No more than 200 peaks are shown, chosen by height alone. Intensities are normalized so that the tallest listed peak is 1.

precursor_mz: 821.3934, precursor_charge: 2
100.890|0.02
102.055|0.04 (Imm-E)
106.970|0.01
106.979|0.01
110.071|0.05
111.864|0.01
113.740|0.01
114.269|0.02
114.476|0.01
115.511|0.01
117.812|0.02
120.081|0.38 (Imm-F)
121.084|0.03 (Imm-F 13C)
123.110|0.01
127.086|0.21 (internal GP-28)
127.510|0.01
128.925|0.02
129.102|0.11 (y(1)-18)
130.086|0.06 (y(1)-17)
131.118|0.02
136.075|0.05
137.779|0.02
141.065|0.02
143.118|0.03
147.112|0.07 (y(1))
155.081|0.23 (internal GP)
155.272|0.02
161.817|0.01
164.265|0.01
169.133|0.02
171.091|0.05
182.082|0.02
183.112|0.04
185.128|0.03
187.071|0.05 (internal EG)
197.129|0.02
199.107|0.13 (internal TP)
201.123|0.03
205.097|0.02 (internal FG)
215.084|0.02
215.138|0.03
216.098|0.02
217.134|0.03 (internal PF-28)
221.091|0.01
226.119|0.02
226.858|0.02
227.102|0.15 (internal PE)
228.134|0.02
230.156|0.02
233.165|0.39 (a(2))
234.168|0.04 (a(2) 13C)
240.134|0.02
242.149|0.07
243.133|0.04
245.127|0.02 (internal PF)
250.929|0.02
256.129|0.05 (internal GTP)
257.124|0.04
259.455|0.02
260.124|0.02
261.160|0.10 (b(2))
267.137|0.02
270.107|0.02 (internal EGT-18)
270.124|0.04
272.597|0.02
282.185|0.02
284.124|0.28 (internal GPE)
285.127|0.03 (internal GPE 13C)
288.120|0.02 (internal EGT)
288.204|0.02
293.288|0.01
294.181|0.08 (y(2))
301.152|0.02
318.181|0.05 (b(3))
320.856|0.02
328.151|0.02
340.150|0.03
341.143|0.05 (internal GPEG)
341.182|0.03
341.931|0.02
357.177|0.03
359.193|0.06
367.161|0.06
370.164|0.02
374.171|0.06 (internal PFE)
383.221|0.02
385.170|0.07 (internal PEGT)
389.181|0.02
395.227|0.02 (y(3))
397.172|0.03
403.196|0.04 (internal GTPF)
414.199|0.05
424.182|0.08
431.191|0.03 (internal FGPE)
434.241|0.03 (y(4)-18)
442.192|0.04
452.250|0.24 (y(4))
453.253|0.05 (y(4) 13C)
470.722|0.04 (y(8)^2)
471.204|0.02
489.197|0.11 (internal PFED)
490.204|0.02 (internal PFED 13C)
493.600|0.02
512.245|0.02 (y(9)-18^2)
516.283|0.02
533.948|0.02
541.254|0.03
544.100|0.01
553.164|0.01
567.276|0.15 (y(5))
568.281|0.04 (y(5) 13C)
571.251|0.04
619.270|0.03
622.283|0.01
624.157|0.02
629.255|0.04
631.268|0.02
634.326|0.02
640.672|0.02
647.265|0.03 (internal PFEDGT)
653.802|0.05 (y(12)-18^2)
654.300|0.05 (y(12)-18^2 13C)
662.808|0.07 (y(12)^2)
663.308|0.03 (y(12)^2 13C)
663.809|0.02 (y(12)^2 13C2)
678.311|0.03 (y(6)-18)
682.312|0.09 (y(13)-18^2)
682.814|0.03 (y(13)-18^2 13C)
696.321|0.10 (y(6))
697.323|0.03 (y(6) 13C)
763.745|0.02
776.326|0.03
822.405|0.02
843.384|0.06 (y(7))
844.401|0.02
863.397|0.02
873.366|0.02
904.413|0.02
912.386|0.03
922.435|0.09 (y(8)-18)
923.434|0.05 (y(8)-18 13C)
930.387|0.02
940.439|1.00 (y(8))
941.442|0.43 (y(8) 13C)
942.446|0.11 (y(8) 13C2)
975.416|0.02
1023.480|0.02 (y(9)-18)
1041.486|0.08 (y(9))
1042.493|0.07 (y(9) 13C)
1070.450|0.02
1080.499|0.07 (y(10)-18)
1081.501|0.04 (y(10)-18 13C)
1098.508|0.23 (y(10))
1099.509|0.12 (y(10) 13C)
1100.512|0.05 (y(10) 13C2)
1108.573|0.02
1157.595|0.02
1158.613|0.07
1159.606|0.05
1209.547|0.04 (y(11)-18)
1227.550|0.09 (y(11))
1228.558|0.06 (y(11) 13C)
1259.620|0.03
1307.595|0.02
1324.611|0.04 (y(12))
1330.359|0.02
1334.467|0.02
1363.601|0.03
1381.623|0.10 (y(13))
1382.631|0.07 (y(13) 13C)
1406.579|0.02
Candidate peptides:
1. IFGPEGTPFEDGTFK (0.99)
Chemical formula: C77H108N16O24
Matched intensity: 73%
Neutral mass: 1640.772 Da

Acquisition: The sample was taken from Homo sapiens. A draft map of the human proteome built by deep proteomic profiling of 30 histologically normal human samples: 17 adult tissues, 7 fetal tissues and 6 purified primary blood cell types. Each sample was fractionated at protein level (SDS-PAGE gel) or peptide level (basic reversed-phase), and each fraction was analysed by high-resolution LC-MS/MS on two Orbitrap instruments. The sample: clinical group: histologically normal; time: adult; material: liver; extract: basic reversed-phase peptide fractionation; method: basic reversed-phase fractionation, LTQ Orbitrap Velos; fraction: 21. Spectra were acquired by HCD fragmentation.